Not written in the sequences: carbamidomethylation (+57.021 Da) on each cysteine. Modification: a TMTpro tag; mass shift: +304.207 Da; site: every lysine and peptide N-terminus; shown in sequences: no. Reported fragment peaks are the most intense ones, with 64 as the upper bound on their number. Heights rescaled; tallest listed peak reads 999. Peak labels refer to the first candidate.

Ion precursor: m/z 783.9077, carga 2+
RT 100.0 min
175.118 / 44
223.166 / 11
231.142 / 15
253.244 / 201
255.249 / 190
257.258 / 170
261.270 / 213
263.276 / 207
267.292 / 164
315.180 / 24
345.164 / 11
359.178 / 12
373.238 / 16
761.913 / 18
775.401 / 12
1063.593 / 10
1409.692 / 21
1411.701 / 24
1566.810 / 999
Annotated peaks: y1 = 175.12; parent-17^2 = 775.40; b7 = 1063.59; parent = 1566.81
Sequence: AMNVLTEAEER
Confidence in the match: 60%
Precursor neutral mass: 1565.801 Da

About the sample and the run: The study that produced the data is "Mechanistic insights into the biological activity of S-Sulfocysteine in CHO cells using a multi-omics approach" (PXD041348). Source species: Cricetulus griseus. The sample: run type: fraction series; strain: CHO-K1 GS; material: cells; extract: tryptic peptides, high pH reversed-phase fraction; fraction: fraction 1. Enzyme used for proteolysis: trypsin. The mass spectrometer used for acquisition was timsTOF Pro.